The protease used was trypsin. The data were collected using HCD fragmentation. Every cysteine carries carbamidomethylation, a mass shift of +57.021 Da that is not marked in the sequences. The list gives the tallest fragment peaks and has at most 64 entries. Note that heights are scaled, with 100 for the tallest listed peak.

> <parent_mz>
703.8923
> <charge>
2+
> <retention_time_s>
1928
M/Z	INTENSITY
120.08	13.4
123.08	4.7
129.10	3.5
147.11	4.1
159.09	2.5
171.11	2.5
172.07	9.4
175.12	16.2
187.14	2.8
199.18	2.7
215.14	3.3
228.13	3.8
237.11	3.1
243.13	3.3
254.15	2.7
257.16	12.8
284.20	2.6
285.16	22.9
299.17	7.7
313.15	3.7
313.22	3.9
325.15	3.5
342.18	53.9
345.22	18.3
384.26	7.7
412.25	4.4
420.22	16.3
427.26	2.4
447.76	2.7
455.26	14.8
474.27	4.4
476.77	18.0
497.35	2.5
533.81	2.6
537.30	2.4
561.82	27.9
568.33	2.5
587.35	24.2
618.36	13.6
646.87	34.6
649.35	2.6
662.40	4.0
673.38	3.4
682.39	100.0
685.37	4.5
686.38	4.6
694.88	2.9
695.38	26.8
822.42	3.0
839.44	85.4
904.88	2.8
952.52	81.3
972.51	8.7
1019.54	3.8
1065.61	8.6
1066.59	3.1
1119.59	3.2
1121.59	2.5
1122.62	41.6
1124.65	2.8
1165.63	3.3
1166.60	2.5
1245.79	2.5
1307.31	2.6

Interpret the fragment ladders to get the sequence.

The precursor ion (m/z 703.8923, charge 2+) has a neutral mass of 1405.770 Da.

y series, read from the C-terminus, starting from water plus a proton (19.018):
y1 175.12: +156.10 = R
y3 345.22: +170.10 = tentatively A + V, or G + L/I, order unknown
y4 474.27: +129.05 = E
y5 587.35: +113.08 = L/I
y7 839.44: +252.09 = tentatively D + H, order unknown
y8 952.52: +113.08 = L/I
y9 1065.61: +113.09 = L/I
y10 1122.62: +57.01 = G
Intact peptide (MH+) less the final y ion: 284.16 = tentatively Q + R, order unknown

b ions read from the N-terminal end; the starting point is a proton (1.007):
b2 172.07: +171.06 = tentatively G + N, order unknown
b3 285.16: +113.09 = L/I
b4 342.18: +57.02 = G
b5 455.26: +113.08 = L/I
b? 1119.59: +664.33 = a gap (residues unknown)
From the last b ion to the whole peptide (MH+ - H2O): 269.18 = tentatively L/I + R, order unknown

The complement of y 345.22 lies 57.03 from b 1119.59: G
The complement of y 175.12 lies 113.07 from b 1119.59: L/I

From these steps alone: [171.06]LGLL[252.09]LEGLR. L stands for leucine or isoleucine, which have the same mass.

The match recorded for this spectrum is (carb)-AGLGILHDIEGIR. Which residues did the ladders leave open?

The gap of 171.06 is (carb)-AG, calculated 171.064.
The gap of 252.09 is HD, calculated 252.086.
The whole peptide comes to 1405.768 Da, against 1405.770 measured.

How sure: 0.99
Ion assignments: {"175.12": "y1", "345.22": "y3", "474.27": "y4", "587.35": "y5", "839.44": "y7", "420.22": "y7²⁺", "952.52": "y8", "476.77": "y8²⁺", "1065.61": "y9", "1122.62": "y10", "561.82": "y10²⁺", "618.36": "y11²⁺", "646.87": "y12²⁺", "172.07": "b2", "285.16": "b3", "342.18": "b4", "455.26": "b5", "1119.59": "b11", "257.16": "a3", "427.26": "a5", "694.88": "precursor-H2O²⁺", "695.38": "precursor-NH3²⁺", "171.11": "internal GL", "215.14": "internal IE-CO", "228.13": "internal GLG", "243.13": "internal IE", "284.20": "internal LGI"}